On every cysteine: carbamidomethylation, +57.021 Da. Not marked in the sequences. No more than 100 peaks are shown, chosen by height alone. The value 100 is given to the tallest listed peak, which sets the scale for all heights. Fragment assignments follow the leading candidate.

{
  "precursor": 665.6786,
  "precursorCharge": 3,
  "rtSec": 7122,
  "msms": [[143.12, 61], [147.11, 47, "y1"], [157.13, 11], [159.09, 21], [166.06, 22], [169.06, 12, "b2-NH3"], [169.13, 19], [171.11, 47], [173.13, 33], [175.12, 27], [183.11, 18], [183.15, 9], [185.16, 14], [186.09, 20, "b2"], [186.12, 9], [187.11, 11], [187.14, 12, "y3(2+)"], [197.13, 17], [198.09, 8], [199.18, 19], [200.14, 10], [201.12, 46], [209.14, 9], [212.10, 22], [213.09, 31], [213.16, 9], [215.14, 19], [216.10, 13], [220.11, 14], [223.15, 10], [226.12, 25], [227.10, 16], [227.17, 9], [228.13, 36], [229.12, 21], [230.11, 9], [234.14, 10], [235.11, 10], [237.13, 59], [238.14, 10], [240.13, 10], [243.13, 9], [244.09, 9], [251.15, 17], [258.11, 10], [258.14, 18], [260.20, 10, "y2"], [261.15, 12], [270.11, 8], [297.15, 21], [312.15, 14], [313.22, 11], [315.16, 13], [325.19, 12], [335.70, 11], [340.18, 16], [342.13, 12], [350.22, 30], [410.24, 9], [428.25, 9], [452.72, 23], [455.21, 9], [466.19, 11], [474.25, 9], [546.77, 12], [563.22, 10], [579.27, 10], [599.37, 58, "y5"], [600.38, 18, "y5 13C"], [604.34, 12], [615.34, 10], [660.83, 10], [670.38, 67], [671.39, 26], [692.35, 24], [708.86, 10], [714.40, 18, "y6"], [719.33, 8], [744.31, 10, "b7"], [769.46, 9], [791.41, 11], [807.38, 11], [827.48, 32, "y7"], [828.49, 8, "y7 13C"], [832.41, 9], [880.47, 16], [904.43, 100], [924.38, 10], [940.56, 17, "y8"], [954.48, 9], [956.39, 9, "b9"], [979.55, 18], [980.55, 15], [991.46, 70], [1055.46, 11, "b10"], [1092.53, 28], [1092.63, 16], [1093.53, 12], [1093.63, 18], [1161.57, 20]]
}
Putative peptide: GQATQEEPDVIIDPEILK
Probability correct: 0.90
Next best: none
Molecular formula: C87H143N21O32
Calculated mass: 1994.0208 Da
Error: -3.4 ppm
Bonds covered: 10 of 17
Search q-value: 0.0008
Protein: Diacylglycerol kinase (DGKA, A0A671VI31)
Position in protein: 652-669
Protein's organism: Sparus aurata
Measured neutral mass: 1994.014 Da

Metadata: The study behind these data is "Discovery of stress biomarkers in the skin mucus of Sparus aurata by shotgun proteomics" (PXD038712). Derived from Sparus aurata. Sample details: material: skin mucus; treatment: hypoxia. Proteolysis: trypsin. Data were collected on Q Exactive.